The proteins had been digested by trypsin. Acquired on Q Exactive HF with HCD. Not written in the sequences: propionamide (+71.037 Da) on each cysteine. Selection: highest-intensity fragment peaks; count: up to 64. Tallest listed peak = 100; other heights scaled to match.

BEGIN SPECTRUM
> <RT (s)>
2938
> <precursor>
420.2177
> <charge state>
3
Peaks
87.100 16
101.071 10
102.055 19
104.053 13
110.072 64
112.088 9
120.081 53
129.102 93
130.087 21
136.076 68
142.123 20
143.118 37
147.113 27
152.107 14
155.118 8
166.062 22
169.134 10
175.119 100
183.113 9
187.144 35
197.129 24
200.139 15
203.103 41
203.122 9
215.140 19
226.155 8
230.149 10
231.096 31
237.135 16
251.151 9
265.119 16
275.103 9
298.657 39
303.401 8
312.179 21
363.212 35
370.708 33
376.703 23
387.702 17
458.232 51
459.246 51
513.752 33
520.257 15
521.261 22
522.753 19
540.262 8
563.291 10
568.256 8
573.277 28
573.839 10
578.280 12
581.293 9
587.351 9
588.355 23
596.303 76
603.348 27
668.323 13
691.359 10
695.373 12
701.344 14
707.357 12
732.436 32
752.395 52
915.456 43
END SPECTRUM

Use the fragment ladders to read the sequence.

The precursor has m/z 420.2177 and charge 3+, which gives a neutral mass of 1257.631 Da.

Starting from water plus a proton (19.018), the y series reads from the C-terminus:
y1 175.119: +156.101 = R
y2 312.179: +137.060 = H
y3 459.246: +147.067 = F
y4 596.303: +137.057 = H
y5 695.373: +99.070 = V
y6 752.395: +57.022 = G
y7 915.456: +163.061 = Y
Beyond the last y ion, up to the whole peptide (MH+): 343.18 = unidentified residues

Combined: (343.18 Da)YGVHFHR. These steps give only the mass of each gap.

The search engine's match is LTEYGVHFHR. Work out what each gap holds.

LTE weighs 343.174, for the gap of 343.18.
Whole peptide: calculated 1257.625 Da, measured 1257.631.

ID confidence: 99%
Peak assignments:
102.055 imm E
110.072 imm H
112.088 imm R-NH3
120.081 imm F
136.076 imm Y
175.119 y1
187.144 a2
197.129 b2-H2O
203.103 TE-CO internal
215.140 b2
231.096 TE internal
237.135 VH internal
298.657 y4^2
312.179 y2
376.703 y6^2
458.232 y7^2
459.246 y3
513.752 y8-H2O^2
521.261 VHFH internal
522.753 y8^2
573.277 y9^2
596.303 y4
695.373 y5
752.395 y6
915.456 y7